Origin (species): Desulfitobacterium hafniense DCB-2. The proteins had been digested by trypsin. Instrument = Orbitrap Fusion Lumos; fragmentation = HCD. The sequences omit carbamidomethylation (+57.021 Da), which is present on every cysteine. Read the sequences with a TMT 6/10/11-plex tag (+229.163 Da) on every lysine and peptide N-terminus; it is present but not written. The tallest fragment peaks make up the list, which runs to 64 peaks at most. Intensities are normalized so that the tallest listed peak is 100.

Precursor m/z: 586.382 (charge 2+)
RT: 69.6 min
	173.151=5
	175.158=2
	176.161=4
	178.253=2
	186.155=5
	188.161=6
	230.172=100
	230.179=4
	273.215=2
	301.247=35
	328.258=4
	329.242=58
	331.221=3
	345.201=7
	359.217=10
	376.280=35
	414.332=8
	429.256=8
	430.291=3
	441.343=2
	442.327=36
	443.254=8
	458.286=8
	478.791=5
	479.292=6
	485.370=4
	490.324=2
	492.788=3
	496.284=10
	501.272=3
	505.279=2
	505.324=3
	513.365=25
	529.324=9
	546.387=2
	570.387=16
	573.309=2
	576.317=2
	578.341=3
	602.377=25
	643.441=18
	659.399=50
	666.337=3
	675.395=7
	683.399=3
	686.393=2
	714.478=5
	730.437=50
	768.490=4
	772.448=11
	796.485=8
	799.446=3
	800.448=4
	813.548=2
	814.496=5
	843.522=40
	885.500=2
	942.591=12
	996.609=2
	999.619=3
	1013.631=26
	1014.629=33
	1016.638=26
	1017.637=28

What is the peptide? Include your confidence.
* VIAGPEK, 98%

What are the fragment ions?
tag ion 230.172
a1+ 301.247
b1+ 329.242
y1+ 376.280
a2+ 414.332
b2+ 442.327
a3+ 485.370
y2+ 505.324
b3+ 513.365
b4+ 570.387
y3+ 602.377
y4+ 659.399
y5+ 730.437
a6+ 768.490
b6+ 796.485
y6+ 843.522